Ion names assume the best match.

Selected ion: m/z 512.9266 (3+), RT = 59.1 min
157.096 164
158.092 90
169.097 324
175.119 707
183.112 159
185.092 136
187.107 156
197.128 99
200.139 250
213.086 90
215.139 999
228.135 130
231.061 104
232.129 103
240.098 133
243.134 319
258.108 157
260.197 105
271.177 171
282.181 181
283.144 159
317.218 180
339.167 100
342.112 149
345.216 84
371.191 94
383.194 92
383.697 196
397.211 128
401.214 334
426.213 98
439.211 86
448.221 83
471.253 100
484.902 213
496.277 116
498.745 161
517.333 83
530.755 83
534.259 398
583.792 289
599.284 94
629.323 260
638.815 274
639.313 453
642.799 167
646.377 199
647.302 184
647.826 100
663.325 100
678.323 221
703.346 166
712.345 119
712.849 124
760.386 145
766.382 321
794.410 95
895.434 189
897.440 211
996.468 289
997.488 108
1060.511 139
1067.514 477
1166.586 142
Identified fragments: 158.092 is y(1)-NH3; 175.119 is y(1); 200.139 is int(QV-CO); 215.139 is a(2); 228.135 is int(QV); 240.098 is int(EQ-H2O); 243.134 is b(2); 258.108 is int(EQ); 371.191 is b(3); 383.697 is y(6) 2+; 401.214 is y(3); 439.211 is y(7)-H2O 2+; 448.221 is y(7) 2+; 498.745 is y(8) 2+; 534.259 is y(9) 2+; 583.792 is y(10) 2+; 629.323 is y(5); 638.815 is y(11)-H2O 2+; 639.313 is y(11)-NH3 2+; 647.826 is y(11) 2+; 703.346 is y(12)-H2O 2+; 712.345 is y(12) 2+; 712.849 is y(12) 2+ isotope; 766.382 is y(6); 895.434 is y(7); 996.468 is y(8); 1067.514 is y(9); 1166.586 is y(10)
Leading candidate: IEQVATEHDLPER
Conf.: almost certain
Precursor error: -0.0 ppm
Bond coverage: 10 of 12
Source protein: Transcription termination/antitermination protein NusA (nusA, O66618)
Termini: one end was not made by the enzyme

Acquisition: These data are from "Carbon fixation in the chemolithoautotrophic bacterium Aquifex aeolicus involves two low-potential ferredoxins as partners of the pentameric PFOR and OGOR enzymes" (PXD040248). Taxonomy: Aquifex aeolicus. Conditions of this sample: strain: VF5; material: cells; medium: SME mineral medium with thiosulfate under H2/CO2; time: late exponential phase; extract: total protein extract (5% SDS), S-Trap digestion. Enzyme: trypsin. Spectra from Q Exactive, fragmentation method HCD.